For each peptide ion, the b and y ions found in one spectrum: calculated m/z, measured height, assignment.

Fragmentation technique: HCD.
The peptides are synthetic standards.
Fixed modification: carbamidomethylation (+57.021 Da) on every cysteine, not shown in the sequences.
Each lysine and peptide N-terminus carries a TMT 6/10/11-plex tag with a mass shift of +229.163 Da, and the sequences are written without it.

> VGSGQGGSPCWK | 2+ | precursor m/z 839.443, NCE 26
-----
(329.2386,849) <b1>
(376.2757,589) <y1>
(386.2601,160) <b2>
(473.2921,260) <b3>
(530.3136,160) <b4>
(562.3550,260) <y2>
(658.3721,430) <b5>
(675.3271,70) <y11²⁺>
(715.3936,160) <b6>
(722.3857,50) <y3>
(772.4151,180) <b7>
(819.4385,999) <y4>
(859.4471,779) <b8>
(906.4705,150) <y5>
(963.4919,140) <y6>
(1020.5134,360) <y7>
(1116.5305,170) <b10>
(1205.5935,140) <y9>
(1292.6255,100) <y10>
(1302.6099,170) <b11>
(1349.6470,509) <y11>
-----

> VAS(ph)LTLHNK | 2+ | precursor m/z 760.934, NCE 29
-----
(329.2386,839) <b1>
(376.2757,859) <y1>
(400.2757,719) <b2>
(490.3187,819) <y2>
(627.3776,999) <y3>
(740.4617,509) <y4>
(781.4058,70) <b5>
(841.5093,400) <y5>
(954.5934,450) <y6>
(1031.5488,110) <b7>
(1121.5918,70) <y7>
-----

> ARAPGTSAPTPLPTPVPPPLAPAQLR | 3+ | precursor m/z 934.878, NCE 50
-----
(175.1190,821) <y1>
(229.1579,89) <b2²⁺>
(264.6764,22) <b3²⁺>
(288.2030,133) <y2>
(292.6794,100) <y5²⁺>
(301.2073,455) <b1>
(341.7135,22) <b5²⁺>
(392.2374,122) <b6²⁺>
(433.2664,55) <y8²⁺>
(435.7534,522) <b7²⁺>
(471.2719,466) <b8²⁺>
(481.7927,89) <y9²⁺>
(487.2987,122) <y4>
(519.7983,200) <b9²⁺>
(528.3455,155) <b3>
(570.3221,200) <b10²⁺>
(584.3515,999) <y5>
(618.8485,33) <b11²⁺>
(625.3983,22) <b4>
(655.3886,699) <y6>
(675.3906,155) <b12²⁺>
(682.4198,55) <b5>
(768.4727,400) <y7>
(783.4675,78) <b6>
(865.5254,866) <y8>
(870.4995,333) <b7>
(941.5366,333) <b8>
(962.5782,322) <y9>
(1010.5831,22) <y20²⁺>
(1038.5894,33) <b9>
(1059.6310,333) <y10>
(1139.6371,78) <b10>
(1158.6993,22) <y11>
(1255.7521,67) <y12>
(1453.8525,22) <y14>
-----

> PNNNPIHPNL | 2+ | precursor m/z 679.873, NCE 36
-----
(246.1448,270) <y2>
(343.1976,739) <y3>
(480.2565,100) <y4>
(508.7774,230) <b7²⁺>
(555.3088,180) <b3>
(614.3253,140) <b9²⁺>
(669.3517,929) <b4>
(766.4045,320) <b5>
(879.4886,999) <b6>
(1016.5475,450) <b7>
-----